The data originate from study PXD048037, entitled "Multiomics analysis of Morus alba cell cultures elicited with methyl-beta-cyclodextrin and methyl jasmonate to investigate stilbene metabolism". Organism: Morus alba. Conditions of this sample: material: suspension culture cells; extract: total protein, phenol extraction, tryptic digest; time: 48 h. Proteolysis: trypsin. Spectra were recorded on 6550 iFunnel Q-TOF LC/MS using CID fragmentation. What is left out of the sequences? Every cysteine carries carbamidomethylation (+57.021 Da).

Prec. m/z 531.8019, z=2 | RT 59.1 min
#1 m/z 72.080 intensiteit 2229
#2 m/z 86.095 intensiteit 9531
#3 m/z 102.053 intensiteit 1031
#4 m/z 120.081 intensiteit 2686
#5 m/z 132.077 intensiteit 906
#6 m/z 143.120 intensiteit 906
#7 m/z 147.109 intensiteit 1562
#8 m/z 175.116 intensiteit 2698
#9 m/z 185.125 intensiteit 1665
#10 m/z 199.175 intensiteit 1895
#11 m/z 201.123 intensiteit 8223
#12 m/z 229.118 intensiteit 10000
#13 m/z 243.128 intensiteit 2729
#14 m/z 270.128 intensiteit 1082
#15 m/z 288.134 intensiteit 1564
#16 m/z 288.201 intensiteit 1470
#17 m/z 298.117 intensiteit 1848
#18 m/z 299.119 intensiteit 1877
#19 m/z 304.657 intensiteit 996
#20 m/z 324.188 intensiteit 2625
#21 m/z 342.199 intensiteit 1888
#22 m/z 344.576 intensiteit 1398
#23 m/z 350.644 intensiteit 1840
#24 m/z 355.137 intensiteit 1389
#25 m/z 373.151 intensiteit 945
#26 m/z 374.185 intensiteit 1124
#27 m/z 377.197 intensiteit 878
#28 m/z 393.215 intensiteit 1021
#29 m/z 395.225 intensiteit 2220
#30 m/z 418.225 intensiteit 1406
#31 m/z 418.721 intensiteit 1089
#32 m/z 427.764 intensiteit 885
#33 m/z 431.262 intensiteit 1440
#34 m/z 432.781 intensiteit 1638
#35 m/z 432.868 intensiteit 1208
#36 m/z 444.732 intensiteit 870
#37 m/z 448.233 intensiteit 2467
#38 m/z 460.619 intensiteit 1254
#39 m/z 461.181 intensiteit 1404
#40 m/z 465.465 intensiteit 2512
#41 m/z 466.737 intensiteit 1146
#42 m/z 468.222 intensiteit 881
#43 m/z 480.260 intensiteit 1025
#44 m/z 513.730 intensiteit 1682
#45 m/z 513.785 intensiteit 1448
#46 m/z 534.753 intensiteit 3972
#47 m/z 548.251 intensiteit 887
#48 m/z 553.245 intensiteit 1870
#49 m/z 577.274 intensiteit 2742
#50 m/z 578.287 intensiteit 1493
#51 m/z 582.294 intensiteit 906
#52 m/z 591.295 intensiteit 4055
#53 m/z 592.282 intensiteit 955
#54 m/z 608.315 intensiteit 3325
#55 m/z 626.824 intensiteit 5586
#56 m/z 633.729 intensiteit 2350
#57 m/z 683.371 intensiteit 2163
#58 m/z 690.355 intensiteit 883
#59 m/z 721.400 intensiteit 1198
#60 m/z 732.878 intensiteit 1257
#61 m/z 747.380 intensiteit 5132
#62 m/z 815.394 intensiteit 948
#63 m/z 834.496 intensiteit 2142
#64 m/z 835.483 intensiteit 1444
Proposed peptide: VELLQSFAR
Confidence in the match: 98%
Molecular formula: C48H79N13O14
Theoretical neutral mass: 1061.5869 Da
Precursor mass error: +2.2 ppm
Intensity explained: 39%
Cleavages seen: 5 of 8
Protein: ATP citrate synthase (L484_009247, W9S3Z1)
Measured neutral mass: 1061.589 Da
Residues whose order the peaks leave open: V1-E2, S6-A8
Peak annotations: 175.116 [y1], 480.260 [y4], 608.315 [y5], 304.657 [y5++], 721.400 [y6], 834.496 [y7], 229.118 [b2], 342.199 [b3], 591.295 [y5-NH3], 324.188 [b3-H2O], 201.123 [a2], 72.080 [imm V], 86.095 [imm L/I], 120.081 [imm F]